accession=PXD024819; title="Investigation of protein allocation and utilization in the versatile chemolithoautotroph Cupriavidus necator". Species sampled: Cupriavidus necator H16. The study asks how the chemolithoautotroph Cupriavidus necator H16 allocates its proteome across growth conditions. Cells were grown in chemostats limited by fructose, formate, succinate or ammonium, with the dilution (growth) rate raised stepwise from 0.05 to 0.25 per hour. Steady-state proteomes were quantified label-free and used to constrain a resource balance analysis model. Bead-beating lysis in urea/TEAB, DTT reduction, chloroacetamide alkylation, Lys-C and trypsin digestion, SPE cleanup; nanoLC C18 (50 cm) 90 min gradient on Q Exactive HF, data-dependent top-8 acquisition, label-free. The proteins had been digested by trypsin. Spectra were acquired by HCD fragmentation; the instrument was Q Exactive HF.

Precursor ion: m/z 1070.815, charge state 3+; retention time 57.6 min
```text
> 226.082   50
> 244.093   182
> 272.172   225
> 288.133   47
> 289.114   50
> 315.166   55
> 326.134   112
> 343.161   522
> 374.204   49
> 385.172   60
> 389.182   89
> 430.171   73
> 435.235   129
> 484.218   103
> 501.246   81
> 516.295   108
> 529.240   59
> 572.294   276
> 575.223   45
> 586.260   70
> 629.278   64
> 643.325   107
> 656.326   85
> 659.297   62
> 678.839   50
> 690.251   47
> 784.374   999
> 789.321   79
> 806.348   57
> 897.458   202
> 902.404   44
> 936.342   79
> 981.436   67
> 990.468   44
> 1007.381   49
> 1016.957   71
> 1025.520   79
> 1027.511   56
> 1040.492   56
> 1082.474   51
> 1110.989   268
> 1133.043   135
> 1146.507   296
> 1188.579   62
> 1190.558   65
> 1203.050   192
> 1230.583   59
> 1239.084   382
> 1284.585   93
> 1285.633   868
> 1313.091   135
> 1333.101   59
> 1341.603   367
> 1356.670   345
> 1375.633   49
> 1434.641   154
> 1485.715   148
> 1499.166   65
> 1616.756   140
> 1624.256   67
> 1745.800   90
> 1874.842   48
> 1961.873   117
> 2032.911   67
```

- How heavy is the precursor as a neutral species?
  By the relation M = (m/z − 1.00728) × 3, M is 3209.423 Da.

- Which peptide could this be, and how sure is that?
  VNEWGGYLAGMASEEMEAPYQIPDHYPR (confident)

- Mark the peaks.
  y2 at 272.172 | y3 at 435.235 | y4 at 572.294 | y6 at 784.374 | y7 at 897.458 | y8 at 1025.520 | y9 at 1188.579 | y10 at 1285.633 | y10^2 at 643.325 | y11 at 1356.670 | y11^2 at 678.839 | y12 at 1485.715 | y13 at 1616.756 | y14 at 1745.800 | y15 at 1874.842 | y16 at 1961.873 | y16^2 at 981.436 | y17 at 2032.911 | y17^2 at 1016.957 | y18^2 at 1082.474 | y19^2 at 1110.989 | y20^2 at 1146.507 | y21^2 at 1203.050 | y22^2 at 1284.585 | y23^2 at 1313.091 | y24^2 at 1341.603 | y25^2 at 1434.641 | y26^2 at 1499.166 | b3 at 343.161 | b4 at 529.240 | b5 at 586.260 | b7 at 806.348 | b9 at 990.468 | b3-17 at 326.134 | b7-17 at 789.321 | b8-17 at 902.404 | a3 at 315.166 | a4 at 501.246 | internal NE-18 at 226.082 | internal NE at 244.093 | internal PYQ at 389.182 | internal NEW at 430.171

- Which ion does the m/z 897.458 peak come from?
  m/z 897.458 is identified as y7, representing the last 7 residues (IPDHYPR), charge 1+.

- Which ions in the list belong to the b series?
  b3, b4, b5, b7 and b9.